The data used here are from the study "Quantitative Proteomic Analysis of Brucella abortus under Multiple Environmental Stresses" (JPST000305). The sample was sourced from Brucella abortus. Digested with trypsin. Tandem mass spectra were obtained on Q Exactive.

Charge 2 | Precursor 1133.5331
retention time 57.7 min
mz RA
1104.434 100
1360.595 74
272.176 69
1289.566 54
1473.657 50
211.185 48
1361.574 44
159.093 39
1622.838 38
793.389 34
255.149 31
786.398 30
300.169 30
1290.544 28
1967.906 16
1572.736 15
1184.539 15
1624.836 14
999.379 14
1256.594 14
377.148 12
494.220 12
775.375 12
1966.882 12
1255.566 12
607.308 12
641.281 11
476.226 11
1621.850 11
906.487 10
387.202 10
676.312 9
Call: WLSGSYVIAGKPLGEEDENDS
Confidence: 0.90
Alternative assignments: none in contention
Chemical formula: C99H148N24O37; Calculated mass: 2265.0437 Da; Error: +3.5 ppm; Observed mass: 2265.052 Da
Peak assignments:
W immonium: 159.093
a2: 272.176
b2: 300.169
b3: 387.202
int(PLGEED): 641.281
b6-H2O: 676.312
b7-H2O: 775.375
b7: 793.389
b8: 906.487
y10: 1104.434
y12: 1289.566
y13: 1360.595
y14: 1473.657
y15: 1572.736
y19: 1966.882